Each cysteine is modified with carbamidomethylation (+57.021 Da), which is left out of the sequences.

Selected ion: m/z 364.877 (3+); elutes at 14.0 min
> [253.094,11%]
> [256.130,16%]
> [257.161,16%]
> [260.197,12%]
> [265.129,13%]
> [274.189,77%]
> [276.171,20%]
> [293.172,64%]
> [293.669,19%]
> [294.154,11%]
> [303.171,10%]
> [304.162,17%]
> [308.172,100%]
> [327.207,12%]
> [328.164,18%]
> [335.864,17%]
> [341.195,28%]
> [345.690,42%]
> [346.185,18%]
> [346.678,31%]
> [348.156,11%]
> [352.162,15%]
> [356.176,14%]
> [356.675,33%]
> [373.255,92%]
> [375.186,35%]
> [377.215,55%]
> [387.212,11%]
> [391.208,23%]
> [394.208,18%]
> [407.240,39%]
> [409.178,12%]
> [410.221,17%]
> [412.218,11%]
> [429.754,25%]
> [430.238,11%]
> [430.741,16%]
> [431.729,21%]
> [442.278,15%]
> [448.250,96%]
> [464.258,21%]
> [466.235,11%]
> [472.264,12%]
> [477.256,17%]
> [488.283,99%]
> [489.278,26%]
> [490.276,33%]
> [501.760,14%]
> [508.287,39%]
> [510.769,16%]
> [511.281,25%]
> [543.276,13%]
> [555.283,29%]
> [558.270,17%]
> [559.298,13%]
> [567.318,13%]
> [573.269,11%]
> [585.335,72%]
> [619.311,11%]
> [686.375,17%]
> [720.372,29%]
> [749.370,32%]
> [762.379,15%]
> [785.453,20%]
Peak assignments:
y2-NH3	257.161
y2	274.189
y5^2+	293.172
b6^2+	303.171
b3	308.172
y3	373.255
b4	407.240
b8^2+	410.221
y4	488.283
b5-H2O	490.276
b5	508.287
y5-H2O	567.318
y5	585.335
y6	686.375
b7	720.372
y7	785.453
Likeliest peptide: VAHVTPDVVR - 99%
Elemental formula: C48H81N15O14
Matched intensity: 43%
Bond coverage: 6 of 9
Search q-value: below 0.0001
Protein match: Ribosomal RNA small subunit methyltransferase E (MXAN_1133, Q1DD80)
Residues: 52-61
Observed mass: 1091.609 Da

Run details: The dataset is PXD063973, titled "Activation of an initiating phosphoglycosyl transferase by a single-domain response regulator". The sample originates from Myxococcus xanthus DK 1622. Conditions of this sample: strain: DK1622 background; material: cells. The peptides come from proteins digested with trypsin. For these measurements the instrument was Orbitrap Exploris 480 and fragmentation was done by HCD.